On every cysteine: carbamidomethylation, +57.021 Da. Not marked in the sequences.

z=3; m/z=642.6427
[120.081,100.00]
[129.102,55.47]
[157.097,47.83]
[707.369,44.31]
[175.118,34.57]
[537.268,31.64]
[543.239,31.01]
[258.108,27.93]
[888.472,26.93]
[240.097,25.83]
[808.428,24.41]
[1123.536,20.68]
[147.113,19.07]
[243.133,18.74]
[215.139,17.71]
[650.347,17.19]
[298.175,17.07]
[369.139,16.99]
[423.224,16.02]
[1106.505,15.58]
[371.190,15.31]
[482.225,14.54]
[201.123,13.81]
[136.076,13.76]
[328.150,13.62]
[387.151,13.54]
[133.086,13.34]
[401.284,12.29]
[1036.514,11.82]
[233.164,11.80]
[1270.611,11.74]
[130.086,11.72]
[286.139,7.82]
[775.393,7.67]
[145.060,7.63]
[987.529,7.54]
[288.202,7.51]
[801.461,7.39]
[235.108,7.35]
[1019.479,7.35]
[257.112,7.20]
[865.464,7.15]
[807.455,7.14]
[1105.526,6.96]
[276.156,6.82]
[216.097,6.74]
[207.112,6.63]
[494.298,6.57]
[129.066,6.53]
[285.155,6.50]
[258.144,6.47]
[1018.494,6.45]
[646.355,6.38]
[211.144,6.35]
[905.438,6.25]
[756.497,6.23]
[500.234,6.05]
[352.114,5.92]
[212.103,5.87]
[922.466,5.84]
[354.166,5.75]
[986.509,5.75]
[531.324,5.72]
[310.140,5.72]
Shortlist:
  (carb)-LEQELFSGGNTGINFEK (confidence 0.99)
Mods: carbamylation on the N-terminus | Elemental formula: C84H128N22O30 | Calculated mass: 1924.9167 Da | Precursor mass error: -5.4 ppm | Explained intensity: 70%
Annotation: 120.081 imm(F) | 129.102 a1 | 130.086 y1-17 | 145.060 int(SG) | 147.113 y1 | 157.097 b1 | 207.112 int(FS-28) | 215.139 int(EL-28) | 216.097 int(NT) | 235.108 int(FS) | 240.097 int(EQ-18) | 243.133 int(EL) | 258.108 int(EQ) | 258.144 a2 | 276.156 y2 | 285.155 int(GIN) | 286.139 b2 | 369.139 int(EQE-18) | 371.190 int(QEL) | 387.151 int(EQE) | 423.224 y3 | 500.234 int(EQEL) | 537.268 y4 | 543.239 b4 | 650.347 y5 | 707.369 y6 | 808.428 y7 | 905.438 y8-17 | 922.466 y8 | 1018.494 y10-18 | 1019.479 y10-17 | 1036.514 y10 | 1105.526 y11-18 | 1106.505 y11-17 | 1123.536 y11 | 1270.611 y12

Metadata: Source organism: Homo sapiens. The sample: run type: fraction series; strain: HEK293; material: cells; dose: 250 µg peptide; fraction: 01. Protease for the digest: trypsin. Spectra were acquired by HCD fragmentation.